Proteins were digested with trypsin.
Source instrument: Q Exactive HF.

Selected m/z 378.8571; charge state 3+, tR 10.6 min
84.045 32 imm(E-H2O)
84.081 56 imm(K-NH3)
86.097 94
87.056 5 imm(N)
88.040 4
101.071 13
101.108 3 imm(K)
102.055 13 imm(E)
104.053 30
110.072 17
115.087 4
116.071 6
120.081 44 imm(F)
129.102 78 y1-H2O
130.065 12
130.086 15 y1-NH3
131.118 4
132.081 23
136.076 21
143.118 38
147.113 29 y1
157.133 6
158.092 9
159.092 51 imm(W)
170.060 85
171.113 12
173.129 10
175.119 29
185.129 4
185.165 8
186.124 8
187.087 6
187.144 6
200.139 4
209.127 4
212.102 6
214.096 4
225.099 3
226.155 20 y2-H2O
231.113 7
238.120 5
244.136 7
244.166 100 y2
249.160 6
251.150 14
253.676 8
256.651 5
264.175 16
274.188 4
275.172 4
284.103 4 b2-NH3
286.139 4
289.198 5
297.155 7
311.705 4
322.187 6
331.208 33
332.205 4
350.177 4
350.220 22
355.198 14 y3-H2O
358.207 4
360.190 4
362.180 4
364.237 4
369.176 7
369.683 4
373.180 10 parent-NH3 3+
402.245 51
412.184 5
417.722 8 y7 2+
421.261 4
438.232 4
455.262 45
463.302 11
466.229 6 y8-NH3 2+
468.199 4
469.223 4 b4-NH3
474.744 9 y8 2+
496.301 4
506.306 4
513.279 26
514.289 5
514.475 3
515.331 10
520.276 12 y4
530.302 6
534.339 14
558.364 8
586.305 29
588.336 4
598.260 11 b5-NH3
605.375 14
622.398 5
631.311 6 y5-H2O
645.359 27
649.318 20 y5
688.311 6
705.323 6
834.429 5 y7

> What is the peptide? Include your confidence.
- WNGKEFEPK - firm, 99%

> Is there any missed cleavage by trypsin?
1 found, after K4.

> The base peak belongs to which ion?
Assignment for m/z 244.166: y2, i.e. the last 2 residues (PK), charge 1+.

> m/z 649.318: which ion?
mz=649.318; ion=y5; description=the last 5 residues (EFEPK), charge 1+

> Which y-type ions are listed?
y1, y2, y4, y5, y7 and y8.